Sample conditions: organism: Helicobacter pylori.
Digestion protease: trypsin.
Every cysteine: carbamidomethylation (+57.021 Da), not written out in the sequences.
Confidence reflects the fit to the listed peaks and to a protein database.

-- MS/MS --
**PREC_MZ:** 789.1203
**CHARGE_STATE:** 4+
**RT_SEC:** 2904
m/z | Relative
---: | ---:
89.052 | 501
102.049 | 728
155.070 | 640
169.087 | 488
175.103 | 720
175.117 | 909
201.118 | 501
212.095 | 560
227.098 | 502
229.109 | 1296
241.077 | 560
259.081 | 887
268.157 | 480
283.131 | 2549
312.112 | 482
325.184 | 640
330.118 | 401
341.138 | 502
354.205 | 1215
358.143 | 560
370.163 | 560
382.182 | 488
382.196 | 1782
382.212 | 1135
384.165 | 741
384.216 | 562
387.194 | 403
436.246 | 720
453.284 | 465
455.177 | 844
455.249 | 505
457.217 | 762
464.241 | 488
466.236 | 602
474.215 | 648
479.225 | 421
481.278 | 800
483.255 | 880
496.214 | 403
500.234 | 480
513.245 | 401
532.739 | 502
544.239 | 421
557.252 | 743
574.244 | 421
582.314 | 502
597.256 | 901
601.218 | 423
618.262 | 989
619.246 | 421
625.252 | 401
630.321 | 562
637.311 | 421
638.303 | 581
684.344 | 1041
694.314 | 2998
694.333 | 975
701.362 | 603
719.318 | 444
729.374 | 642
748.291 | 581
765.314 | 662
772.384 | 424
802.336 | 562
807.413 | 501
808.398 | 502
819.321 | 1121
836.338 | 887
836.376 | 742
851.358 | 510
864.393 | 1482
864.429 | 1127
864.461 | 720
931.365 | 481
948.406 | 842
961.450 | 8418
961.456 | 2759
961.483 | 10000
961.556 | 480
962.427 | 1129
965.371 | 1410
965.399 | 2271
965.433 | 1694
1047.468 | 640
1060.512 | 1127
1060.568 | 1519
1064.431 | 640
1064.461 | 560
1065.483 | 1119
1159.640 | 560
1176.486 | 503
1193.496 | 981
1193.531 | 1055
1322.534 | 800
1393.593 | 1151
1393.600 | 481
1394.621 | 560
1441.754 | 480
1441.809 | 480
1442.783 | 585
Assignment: NPENYFAEVEQAAFTPAN(deam)VVPGIGYSPDR [40%]; NPENYFAEVEQAAFTPANVVPGIGYSPDR at M+1 [30%]; NPENYFAEVEQ(deam)AAFTPANVVPGIGYSPDR [15%]
Neutral mass: 3152.452 Da
Peak annotations for the first candidate:
- 175.12: y1
- 387.19: y3
- 694.31: y6
- 807.41: y7
- 864.43: y8
- 961.48: y9
- 772.38: y15(2+)
- 618.26: b5
- 765.31: b6
- 965.40: b8
- 1064.46: b9
- 1193.50: b10
- 229.11: y4-NH3(2+)
- 601.22: b5-NH3
- 748.29: b6-NH3
- 819.32: b7-NH3
- 1176.49: b10-NH3
- 325.18: int(PGIG)
- 496.21: int(NYFA)